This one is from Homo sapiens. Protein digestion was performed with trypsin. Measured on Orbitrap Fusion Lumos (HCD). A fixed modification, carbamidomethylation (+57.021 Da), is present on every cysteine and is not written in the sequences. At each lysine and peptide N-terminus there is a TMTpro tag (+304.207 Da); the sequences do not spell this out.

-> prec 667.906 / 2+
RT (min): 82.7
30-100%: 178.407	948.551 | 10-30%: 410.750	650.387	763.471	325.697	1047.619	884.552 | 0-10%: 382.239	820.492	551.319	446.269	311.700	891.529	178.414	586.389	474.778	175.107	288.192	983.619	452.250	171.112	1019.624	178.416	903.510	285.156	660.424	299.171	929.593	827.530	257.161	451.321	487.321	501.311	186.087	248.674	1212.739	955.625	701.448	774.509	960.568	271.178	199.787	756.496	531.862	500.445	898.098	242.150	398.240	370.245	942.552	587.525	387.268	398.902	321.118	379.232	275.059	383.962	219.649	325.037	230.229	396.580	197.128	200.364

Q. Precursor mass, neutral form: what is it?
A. Take the m/z, subtract 1.00728, multiply what remains by 2, and you get 1333.797 Da.

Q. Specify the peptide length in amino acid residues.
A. Its length is 11 residues.

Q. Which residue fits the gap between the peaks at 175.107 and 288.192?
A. That is a gap of 113.085, so it matches leucine or isoleucine (L/I) (residue mass 113.084).

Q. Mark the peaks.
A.
y2+	175.107
internal-GAG	186.087
internal-IGA	242.150
internal-GAGV	285.156
y3+	288.192
internal-IGAG	299.171
b1+	452.250
b2-CH4SO+	487.321
b2+	551.319
b3-CH4SO+	586.389
b3+	650.387
b5-CH4SO+	756.496
b4+	763.471
b5+	820.492
b6-CH4SO+	827.530
b7-CH4SO+	884.552
b6+	891.529
b7+	948.551
b8-CH4SO+	983.619
a8+	1019.624
b8+	1047.619

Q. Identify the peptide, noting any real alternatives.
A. M[Oxidation]VVIGAGVIGV, 99%

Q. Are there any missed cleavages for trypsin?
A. None present.

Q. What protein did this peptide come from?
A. Dihydrolipoyl dehydrogenase, mitochondrial (DLD, P09622), residues 216 to 226.

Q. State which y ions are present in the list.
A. y2 and y3.